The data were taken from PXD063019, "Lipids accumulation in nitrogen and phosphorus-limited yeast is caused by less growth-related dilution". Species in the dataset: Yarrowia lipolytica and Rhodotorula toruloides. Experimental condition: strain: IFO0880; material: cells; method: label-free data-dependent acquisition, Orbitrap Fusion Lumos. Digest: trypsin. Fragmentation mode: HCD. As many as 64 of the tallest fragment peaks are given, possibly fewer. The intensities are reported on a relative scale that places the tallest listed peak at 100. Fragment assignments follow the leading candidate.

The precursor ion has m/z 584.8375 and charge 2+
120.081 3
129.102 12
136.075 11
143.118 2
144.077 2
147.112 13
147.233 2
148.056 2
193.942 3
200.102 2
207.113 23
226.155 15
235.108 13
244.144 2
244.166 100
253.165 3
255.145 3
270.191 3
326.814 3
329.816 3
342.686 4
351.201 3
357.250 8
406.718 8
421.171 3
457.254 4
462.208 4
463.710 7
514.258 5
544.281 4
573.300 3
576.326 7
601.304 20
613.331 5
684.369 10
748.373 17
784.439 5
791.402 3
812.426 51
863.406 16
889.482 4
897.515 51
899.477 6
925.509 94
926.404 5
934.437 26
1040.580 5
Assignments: y1 at 147.112, y2 at 244.166, y3 at 357.250, y8 at 899.477, b2 at 270.191, b4 at 514.258, b5 at 613.331, b6 at 684.369, b6^2+ at 342.686, b7 at 812.426, b7^2+ at 406.718, b8 at 925.509, y1-H2O at 129.102, y2-H2O at 226.155, b2-NH3 at 253.165, a8 at 897.515, precursor-NH3^2+ at 576.326, int(AQ) at 200.102
Candidate peptides:
  LRDEVAQLPK (confident)
PTMs: none
Formula: C51H89N15O16
Calculated mass: 1167.6612 Da
Explained intensity: 67%
Backbone bonds with an ion: 7 of 9
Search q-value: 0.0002
Observed mass: 1167.660 Da
Residues the ladder does not order: L1-R2, D3-E4